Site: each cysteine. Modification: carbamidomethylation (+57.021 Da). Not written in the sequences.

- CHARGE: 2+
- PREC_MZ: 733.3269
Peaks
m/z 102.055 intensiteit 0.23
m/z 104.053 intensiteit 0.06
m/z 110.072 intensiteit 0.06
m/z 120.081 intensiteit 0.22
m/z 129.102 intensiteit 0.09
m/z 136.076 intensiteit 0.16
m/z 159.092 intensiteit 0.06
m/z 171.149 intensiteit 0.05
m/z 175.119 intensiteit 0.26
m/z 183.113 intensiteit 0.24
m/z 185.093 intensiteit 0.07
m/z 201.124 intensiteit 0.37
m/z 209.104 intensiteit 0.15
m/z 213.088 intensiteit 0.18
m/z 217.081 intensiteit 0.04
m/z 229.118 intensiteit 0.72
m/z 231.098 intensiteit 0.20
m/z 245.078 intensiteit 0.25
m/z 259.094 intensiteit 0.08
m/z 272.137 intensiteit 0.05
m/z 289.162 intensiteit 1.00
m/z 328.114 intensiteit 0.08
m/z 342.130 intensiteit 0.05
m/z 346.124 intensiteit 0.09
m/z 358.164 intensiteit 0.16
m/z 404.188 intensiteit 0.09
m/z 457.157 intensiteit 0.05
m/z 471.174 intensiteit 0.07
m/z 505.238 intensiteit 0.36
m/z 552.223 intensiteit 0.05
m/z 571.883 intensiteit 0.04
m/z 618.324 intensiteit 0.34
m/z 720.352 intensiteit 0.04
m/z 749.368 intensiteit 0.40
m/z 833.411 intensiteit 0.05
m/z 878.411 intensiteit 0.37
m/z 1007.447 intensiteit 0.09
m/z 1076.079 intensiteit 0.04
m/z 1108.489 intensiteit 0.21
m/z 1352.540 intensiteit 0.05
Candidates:
1. IDETEEMLTDNR | 0.99
Modified residues: none
Molecular formula: C58H96N16O26S
Share of listed intensity explained: 79%
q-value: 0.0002
Order not fixed by the main ion series: none
Explained peaks: 102.055 -> imm. E | 104.053 -> imm. M | 175.119 -> y1 | 201.124 -> a2 | 213.088 -> int. ET-H2O | 217.081 -> int. TD | 229.118 -> b2 | 231.098 -> int. ET | 245.078 -> int. DE | 259.094 -> int. EE | 272.137 -> y2-NH3 | 289.162 -> y2 | 328.114 -> int. DET-H2O | 346.124 -> int. DET | 358.164 -> b3 | 404.188 -> y3 | 505.238 -> y4 | 618.324 -> y5 | 749.368 -> y6 | 878.411 -> y7 | 1007.447 -> y8 | 1108.489 -> y9 | 1352.540 -> y11

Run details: The sample material stems from Sordaria macrospora. The sample: material: mycelium, biotin affinity-enriched proteins; medium: Biomalt maize medium. Digestion was done with trypsin. Instrument: Q Exactive HF. These are deconvoluted peaks, so an ion of higher charge, the precursor included, can appear at its 1+ m/z.